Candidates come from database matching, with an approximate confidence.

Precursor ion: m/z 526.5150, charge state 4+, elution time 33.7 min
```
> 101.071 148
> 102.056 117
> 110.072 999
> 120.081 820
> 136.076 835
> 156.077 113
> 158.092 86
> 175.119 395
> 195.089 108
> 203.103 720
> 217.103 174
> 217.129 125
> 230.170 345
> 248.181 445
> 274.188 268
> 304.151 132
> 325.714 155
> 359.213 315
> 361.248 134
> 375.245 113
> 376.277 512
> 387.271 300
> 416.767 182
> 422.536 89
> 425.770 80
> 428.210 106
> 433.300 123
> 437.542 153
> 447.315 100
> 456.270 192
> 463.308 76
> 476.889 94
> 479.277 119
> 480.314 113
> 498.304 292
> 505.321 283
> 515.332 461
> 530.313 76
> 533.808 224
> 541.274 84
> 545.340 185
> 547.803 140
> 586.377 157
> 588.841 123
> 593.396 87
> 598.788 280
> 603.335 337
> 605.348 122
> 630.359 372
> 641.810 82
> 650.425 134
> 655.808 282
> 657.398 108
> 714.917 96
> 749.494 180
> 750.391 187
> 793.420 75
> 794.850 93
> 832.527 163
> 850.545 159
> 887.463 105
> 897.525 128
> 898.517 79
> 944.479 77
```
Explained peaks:
175.119,y1 +R
274.188,y2 +V
387.271,y3 +L
515.332,y4 +Q
630.359,y5 +D
793.420,y6 +Y
359.213,b1 +(tmt)-E
456.270,b2 +P
603.335,b3 +F
887.463,b5 +FH
944.479,b6 +G
541.274,b7++ +H
598.788,b8++ +D
655.808,b9++ +N
437.542,b9+++
794.850,b11++ +YD
158.092,y1-NH3
498.304,y4-NH3
195.089,internal HG
101.071,imm(Q)
102.056,imm(E)
110.072,imm(H)
120.081,imm(F)
136.076,imm(Y)
230.170,whole tag
Ranking:
1. (tmt)-EPFFHGHDNYDQLVR 0.99
Mods: a TMT 6/10/11-plex tag on the N-terminus; Chemical formula: C93[13C]4H136N25[15N]O27; Calculated mass: 2102.0173 Da; Bond coverage: 13 of 14; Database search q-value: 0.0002; Precursor neutral mass: 2102.031 Da

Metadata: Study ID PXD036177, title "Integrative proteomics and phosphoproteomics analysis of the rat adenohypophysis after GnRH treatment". The biological material was derived from Rattus norvegicus. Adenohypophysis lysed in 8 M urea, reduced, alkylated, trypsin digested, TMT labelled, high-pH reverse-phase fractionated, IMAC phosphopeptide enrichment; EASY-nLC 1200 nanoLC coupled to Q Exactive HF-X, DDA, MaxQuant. Sample conditions: material: adenohypophysis; multiplexed conditions: negative control and GnRH (gonadorelin) treated. Protease used: trypsin. How were the ions fragmented? By HCD.